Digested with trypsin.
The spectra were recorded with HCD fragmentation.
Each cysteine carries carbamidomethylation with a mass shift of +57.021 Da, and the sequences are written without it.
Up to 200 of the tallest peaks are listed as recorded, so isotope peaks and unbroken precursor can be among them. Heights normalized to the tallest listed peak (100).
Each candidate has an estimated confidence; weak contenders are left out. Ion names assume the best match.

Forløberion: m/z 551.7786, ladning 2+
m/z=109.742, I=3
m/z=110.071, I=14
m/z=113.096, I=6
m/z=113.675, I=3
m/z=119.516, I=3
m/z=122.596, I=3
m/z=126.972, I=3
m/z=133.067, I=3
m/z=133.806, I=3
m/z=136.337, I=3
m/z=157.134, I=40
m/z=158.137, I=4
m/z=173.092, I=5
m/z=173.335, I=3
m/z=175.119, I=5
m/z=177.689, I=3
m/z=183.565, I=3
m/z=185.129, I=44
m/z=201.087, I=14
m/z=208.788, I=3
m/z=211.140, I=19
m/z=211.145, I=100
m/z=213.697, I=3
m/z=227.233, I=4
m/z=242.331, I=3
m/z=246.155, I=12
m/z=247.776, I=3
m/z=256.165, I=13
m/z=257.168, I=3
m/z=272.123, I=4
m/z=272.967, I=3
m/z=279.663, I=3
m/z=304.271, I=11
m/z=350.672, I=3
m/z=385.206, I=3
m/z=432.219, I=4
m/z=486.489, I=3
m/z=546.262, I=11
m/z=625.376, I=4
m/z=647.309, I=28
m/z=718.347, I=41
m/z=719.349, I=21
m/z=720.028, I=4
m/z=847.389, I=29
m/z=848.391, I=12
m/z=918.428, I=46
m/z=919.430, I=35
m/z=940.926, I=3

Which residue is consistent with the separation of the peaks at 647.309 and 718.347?
They sit 71.038 apart, and that matches alanine (A) (residue mass 71.037).

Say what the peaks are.
157.134 = a2; 158.137 = a2 13C; 173.092 = int. AT; 175.119 = y1; 185.129 = b2; 201.087 = int. AE; 246.155 = y2; 256.165 = b3; 257.168 = b3 13C; 272.123 = int. AEA; 350.672 = y7-H2O++; 385.206 = b4; 432.219 = y4; 546.262 = y5; 647.309 = y6; 718.347 = y7; 719.349 = y7 13C; 847.389 = y8; 848.391 = y8 13C; 918.428 = y9; 919.430 = y9 13C

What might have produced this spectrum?
ALAEATNGEAR
Reliability: high, 99%
Lower-ranked matches: none

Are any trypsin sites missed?
It has none.

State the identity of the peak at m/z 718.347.
m/z 718.347 is identified as y7, representing the last 7 residues (ATNGEAR), charge 1+.

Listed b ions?
b2, b3 and b4.